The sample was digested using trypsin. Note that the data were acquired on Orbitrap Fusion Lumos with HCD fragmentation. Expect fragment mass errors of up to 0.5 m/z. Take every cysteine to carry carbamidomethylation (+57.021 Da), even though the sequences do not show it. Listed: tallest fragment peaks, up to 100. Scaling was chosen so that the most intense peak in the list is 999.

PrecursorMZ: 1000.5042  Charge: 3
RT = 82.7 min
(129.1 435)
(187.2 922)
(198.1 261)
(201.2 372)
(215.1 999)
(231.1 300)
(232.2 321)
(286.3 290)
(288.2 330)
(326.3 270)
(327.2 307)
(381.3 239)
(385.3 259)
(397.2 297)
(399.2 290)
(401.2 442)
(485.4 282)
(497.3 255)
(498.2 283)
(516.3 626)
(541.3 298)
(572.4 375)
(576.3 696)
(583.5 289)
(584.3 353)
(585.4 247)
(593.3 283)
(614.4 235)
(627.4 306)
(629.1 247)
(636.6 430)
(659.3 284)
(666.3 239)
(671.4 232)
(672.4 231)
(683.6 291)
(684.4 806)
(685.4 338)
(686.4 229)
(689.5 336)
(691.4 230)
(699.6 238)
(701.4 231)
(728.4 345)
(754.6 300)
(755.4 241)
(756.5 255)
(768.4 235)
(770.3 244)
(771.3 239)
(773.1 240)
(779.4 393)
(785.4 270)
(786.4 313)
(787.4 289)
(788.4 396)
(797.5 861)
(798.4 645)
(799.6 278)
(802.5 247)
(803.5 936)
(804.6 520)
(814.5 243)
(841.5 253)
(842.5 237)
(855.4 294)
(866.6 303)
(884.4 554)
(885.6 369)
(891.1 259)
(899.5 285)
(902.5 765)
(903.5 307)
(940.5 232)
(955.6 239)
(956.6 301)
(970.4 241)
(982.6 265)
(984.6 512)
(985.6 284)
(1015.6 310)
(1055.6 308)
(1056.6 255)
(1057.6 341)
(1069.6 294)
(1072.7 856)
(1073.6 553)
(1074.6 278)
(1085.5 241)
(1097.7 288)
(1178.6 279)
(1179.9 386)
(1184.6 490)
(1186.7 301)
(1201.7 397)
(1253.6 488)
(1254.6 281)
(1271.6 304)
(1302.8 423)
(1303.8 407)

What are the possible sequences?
{"TLADDPALSGDQSLAEITEGLVNLKESNV": 0.99}

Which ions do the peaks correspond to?
187.2: a2
215.1: b2
232.2: y2
286.3: b3
401.2: b4
498.2: b5-H2O
516.3: b5
576.3: y5
666.3: b7-H2O
671.4: y6-H2O
684.4: b7
685.4: b7 isotope
689.5: y6
728.4: b15^2+
773.1: y14^2+
785.4: y7-H2O
797.5: b8
803.5: y7
804.6: y7 isotope
884.4: b9
885.6: b9 isotope
891.1: b18-H2O^2+
902.5: y8
903.5: y8 isotope
955.6: b19-H2O^2+
1015.6: y9
1072.7: y10
1073.6: y10 isotope
1184.6: b12
1201.7: y11
1253.6: b13-H2O
1271.6: b13
1302.8: y12
1303.8: y12 isotope

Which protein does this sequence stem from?
Uncharacterized protein (A0A913X1R2), residues 290 to 318.

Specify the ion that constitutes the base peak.
The peak at m/z 215.1 is assigned to b2, which represents the first 2 residues (TL), charge 1+.

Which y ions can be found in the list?
y2, y5, y6, y7, y8, y9, y10, y11, y12 and y14.

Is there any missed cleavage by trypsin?
Cleavage did not occur after K25; the total is 1.